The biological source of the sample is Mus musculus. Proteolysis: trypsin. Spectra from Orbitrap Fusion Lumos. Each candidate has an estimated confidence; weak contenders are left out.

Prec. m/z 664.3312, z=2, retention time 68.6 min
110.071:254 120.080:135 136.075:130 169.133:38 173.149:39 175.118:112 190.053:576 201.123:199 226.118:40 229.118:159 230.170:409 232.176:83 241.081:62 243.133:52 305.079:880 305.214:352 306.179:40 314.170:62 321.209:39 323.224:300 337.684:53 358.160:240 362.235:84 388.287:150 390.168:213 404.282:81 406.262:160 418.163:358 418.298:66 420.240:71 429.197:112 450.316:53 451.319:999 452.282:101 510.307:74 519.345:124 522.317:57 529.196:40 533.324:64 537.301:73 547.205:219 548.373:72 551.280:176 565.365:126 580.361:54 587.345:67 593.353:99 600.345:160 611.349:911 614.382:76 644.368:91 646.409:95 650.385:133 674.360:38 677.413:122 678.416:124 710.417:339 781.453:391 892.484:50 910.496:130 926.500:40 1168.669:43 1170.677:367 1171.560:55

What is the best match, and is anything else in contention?
[Acetyl]-M[Oxidation]DLEAVC[Carbamidomethyl]K[TMTpro] [0.99]

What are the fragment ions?
190.053 b1 | 201.123 internal-DL-CO | 229.118 internal-DL | 241.081 b2-CH4SO | 243.133 internal-LE | 305.079 b2 | 305.214 intact tag | 314.170 internal-LEA | 358.160 internal-DLE | 390.168 a3 | 418.163 b3 | 429.197 internal-DLEA | 451.319 y1 | 529.196 b4-H2O | 547.205 b4 | 611.349 y2 | 710.417 y3 | 781.453 y4 | 892.484 y5-H2O | 910.496 y5

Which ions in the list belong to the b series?
b1, b2, b3 and b4.

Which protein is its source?
Phosphoacetylglucosamine mutase (Pgm3, Q9CYR6), residues 1 to 8.

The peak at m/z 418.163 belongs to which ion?
Ion: b3. m/z: 418.163. Corresponds to the first 3 residues (MDL), charge 1+.

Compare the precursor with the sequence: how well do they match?
The theoretical m/z is 664.3315, which gives an error of -0.4 ppm.